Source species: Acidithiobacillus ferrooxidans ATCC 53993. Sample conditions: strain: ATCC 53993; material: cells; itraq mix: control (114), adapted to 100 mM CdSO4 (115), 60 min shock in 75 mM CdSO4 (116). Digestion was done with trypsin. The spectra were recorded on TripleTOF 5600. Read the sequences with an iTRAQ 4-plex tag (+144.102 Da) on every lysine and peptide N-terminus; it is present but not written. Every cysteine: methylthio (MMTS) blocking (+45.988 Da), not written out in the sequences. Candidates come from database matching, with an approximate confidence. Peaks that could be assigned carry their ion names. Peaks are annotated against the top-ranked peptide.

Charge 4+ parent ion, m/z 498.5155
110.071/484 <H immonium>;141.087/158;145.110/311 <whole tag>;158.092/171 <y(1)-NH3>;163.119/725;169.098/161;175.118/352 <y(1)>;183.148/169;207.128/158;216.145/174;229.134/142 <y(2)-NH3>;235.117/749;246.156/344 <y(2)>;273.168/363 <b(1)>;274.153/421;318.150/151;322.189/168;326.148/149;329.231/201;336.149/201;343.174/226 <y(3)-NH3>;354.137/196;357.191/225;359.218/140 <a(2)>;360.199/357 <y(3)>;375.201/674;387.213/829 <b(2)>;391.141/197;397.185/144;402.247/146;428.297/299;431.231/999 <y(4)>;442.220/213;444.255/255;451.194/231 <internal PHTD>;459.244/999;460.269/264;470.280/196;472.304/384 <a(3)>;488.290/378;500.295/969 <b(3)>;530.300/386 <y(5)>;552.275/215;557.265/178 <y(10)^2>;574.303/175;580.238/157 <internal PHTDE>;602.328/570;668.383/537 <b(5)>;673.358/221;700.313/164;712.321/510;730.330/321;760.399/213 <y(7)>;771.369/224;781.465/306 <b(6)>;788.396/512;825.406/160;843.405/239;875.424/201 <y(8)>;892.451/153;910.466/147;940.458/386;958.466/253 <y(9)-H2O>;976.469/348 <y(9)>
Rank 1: QNLPALPHTDETVANAR (near certain, 99%)
Modifications: only the fixed ones; Molecular formula: C82[13C]3H139N26[15N]O28; Matched intensity: 43%; Residues the ladder does not order: P4-A5, E11-T12